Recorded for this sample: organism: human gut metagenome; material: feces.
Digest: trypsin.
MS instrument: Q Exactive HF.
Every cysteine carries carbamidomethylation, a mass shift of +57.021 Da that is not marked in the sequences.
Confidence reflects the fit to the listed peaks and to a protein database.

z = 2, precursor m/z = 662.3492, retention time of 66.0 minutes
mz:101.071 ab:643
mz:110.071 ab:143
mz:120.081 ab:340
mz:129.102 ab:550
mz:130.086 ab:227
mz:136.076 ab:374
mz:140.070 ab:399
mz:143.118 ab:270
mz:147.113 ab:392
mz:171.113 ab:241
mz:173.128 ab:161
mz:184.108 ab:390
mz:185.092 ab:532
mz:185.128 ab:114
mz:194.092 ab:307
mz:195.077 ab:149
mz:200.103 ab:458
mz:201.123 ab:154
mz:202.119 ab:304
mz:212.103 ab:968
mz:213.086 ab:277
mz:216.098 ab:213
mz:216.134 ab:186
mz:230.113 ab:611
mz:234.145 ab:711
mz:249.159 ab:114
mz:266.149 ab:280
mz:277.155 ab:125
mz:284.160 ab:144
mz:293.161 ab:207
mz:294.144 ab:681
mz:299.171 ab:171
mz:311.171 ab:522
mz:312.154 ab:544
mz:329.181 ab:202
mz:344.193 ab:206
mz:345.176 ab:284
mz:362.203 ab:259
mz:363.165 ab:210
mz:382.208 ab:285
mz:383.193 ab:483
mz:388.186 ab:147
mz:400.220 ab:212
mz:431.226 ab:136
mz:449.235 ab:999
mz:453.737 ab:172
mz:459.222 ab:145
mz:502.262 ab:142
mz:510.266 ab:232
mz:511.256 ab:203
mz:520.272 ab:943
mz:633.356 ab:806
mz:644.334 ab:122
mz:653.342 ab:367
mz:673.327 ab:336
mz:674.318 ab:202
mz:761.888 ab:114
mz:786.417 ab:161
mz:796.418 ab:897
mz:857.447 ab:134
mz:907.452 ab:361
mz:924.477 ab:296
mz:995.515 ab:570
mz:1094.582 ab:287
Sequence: QTVAQYLASQSK
Posterior probability: 0.99
Modified residues: none; Chemical formula: C57H94N16O20; Intensity explained: 81%; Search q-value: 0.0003; Order not shown by the fragments: Q1-T2
Fragment matches:
449.235  y4
212.103  b2-H2O
520.272  y5
796.418  y7
633.356  y6
234.145  y2
101.071  a1
230.113  b2
995.515  y9
129.102  y1-H2O
312.154  b3-NH3
311.171  b3-H2O
383.193  b4-NH3
200.103  internal AQ
147.113  y1
136.076  imm. Y
653.342  parent-H2O++
907.452  y8-NH3
673.327  b6-H2O
202.119  a2
924.477  y8
1094.582  y10
382.208  b4-H2O
345.176  y3-NH3
213.086  b2-NH3
143.118  internal VA-CO
362.203  y3
171.113  internal VA
510.266  b5-H2O
130.086  y1-NH3
216.098  internal SQ
400.220  b4
363.165  internal AQY
344.193  y3-H2O
511.256  b5-NH3
674.318  b6-NH3
329.181  b3
216.134  y2-H2O
453.737  y8-H2O++
299.171  internal VAQ
786.417  b7-H2O
173.128  internal TV-CO
201.123  internal TV
502.262  y5-H2O
431.226  y4-H2O
857.447  b8-H2O
277.155  internal YL
249.159  internal YL-CO
185.128  internal LA